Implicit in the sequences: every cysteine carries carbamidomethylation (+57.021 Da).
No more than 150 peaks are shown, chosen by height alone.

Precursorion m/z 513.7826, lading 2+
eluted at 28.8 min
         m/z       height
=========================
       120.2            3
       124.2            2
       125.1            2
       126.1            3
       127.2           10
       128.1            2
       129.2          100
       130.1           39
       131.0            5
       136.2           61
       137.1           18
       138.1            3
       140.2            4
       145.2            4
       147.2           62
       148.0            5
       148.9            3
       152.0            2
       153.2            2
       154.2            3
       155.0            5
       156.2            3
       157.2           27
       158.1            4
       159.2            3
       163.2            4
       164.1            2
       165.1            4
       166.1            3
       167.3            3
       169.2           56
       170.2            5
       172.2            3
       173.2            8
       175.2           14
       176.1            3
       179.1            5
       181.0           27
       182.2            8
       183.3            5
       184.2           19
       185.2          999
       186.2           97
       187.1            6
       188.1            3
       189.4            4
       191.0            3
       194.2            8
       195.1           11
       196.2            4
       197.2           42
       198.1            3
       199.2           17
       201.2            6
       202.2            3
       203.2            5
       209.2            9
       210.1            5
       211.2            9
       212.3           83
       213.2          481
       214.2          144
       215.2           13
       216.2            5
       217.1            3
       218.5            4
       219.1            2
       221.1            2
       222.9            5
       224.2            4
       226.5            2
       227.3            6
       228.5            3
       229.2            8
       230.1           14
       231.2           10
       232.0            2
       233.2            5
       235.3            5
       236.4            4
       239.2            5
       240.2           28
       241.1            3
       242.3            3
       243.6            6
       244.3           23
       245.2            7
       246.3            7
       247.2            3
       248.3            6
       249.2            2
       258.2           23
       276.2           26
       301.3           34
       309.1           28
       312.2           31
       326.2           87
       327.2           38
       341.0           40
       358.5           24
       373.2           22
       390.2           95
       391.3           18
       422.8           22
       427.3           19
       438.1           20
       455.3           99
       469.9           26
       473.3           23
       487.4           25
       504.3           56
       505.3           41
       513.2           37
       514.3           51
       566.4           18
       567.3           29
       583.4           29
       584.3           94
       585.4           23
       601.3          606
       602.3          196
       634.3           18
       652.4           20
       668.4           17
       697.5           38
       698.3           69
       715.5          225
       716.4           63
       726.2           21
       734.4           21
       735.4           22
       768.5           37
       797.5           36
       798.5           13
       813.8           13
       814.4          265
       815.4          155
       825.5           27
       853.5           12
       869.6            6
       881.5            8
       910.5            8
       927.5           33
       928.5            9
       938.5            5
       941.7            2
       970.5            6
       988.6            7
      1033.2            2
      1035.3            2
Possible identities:
* VLVNPNNEK	very strong
Calculated monoisotopic mass: 1025.5506 Da; Error: +0.1 ppm; Cleavages seen: 8 of 8; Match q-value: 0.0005
Fragment matches: 185.2 a2, 601.3 y5, 213.2 b2, 814.4 y7, 715.5 y6, 602.3 y5 isotope, 815.4 y7 isotope, 129.2 y1-H2O, 455.3 y8-H2O²⁺, 390.2 y3, 584.3 y5-NH3, 698.3 y6-NH3, 716.4 y6 isotope, 147.2 y1, 504.3 y4, 301.3 y5²⁺, 927.5 y8, 312.2 b3, 583.4 y5-H2O, 276.2 y2, 258.2 y2-H2O, 585.4 y5-NH3 isotope, 373.2 y3-NH3, 734.4 b7-NH3, 391.3 y3 isotope, 928.5 y8 isotope

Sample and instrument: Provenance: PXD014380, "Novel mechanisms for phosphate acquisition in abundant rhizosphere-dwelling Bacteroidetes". The sample is from Flavobacterium sp. 316. The sample: strain: DSM2064 (UW101); treatment: phosphate replete; dose: 1.4 mM KH2PO4; medium: Minimal A medium with glucose. Peptides were generated by digestion with trypsin. Source instrument: Orbitrap Fusion ETD. Expect fragment mass errors of up to 0.5 m/z.